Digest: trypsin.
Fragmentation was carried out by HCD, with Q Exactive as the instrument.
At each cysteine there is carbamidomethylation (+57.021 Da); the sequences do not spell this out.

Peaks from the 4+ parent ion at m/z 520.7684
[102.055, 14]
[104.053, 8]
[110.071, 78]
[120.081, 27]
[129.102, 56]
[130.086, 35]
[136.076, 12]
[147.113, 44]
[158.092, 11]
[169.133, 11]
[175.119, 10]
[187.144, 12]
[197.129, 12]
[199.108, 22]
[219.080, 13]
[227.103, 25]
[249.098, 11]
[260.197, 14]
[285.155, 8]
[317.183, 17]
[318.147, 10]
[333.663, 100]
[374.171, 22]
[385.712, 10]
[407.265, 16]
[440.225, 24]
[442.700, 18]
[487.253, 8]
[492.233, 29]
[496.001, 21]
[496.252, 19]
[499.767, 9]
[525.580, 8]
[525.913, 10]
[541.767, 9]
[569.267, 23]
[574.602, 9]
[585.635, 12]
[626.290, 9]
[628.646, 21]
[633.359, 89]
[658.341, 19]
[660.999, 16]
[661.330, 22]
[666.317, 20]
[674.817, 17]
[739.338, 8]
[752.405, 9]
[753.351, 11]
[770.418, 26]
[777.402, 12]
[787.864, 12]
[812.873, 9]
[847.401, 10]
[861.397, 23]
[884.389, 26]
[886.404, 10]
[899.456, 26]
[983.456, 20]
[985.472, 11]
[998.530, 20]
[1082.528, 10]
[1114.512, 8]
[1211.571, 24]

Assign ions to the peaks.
{"147.113": "y1 +K", "260.197": "y2 +L", "407.265": "y3 +F", "633.359": "y5 +PE", "317.183": "y5 2+", "770.418": "y6 +H", "385.712": "y6 2+", "899.456": "y7 +E", "998.530": "y8 +V", "499.767": "y8 2+", "658.341": "y11 2+ +SMV", "585.635": "y15 3+", "628.646": "y16 3+ +E", "660.999": "y17 3+ +P", "496.001": "y17 4+", "197.129": "b2 +VP", "983.456": "b9", "492.233": "b9 2+", "1082.528": "b10 +V", "541.767": "b10 2+", "129.102": "y1-H2O", "130.086": "y1-NH3", "752.405": "y6-H2O", "169.133": "a2", "199.108": "internal PE-CO", "219.080": "internal SM", "227.103": "internal PE", "318.147": "internal SMV", "374.171": "internal PEF", "440.225": "internal ARPN[+0.9840]", "487.253": "internal PEFL", "666.317": "internal PEARPN[+0.9840]", "102.055": "imm. E", "104.053": "imm. M", "110.071": "imm. H", "120.081": "imm. F", "496.252": "y17 4+ isotope", "661.330": "y17 3+ isotope"}

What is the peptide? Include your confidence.
1) VPEARPN[+0.9840]SMVVEHPEFLK [good, 90%]